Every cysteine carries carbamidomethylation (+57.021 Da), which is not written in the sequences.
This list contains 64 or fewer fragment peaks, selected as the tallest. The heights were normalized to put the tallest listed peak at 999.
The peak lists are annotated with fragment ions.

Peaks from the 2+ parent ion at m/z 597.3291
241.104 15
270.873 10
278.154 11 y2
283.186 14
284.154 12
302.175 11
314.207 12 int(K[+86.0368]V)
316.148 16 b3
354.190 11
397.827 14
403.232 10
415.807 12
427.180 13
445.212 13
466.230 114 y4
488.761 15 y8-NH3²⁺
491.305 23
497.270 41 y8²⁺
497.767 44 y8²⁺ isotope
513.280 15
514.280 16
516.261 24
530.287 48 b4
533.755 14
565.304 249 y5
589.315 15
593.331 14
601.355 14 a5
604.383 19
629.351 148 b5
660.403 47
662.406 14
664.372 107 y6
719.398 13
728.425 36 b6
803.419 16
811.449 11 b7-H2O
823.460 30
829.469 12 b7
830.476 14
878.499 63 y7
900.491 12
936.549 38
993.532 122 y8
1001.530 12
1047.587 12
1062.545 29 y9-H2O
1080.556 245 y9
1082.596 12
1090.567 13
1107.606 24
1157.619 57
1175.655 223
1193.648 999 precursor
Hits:
  LSDK[+86.0368]VVTSMK 90%
Mods: hydroxyisobutyrylation on K4
Monoisotopic mass: 1192.6373 Da
Error: +5.3 ppm
Bonds covered: 8 of 9
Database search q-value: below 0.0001
Protein: Nucleoprotein TPR (Tpr, F6ZDS4)
Protein positions: 1240-1249
Protein's organism: Mus musculus

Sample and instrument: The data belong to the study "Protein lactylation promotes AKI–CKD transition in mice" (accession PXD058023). Sample source (organism): Mus musculus. Sample details: material: kidney. Enzyme used for proteolysis: trypsin. Acquired on timsTOF Pro. The peak lists were processed by MaxQuant, which moves fragments of known charge to their 1+ m/z.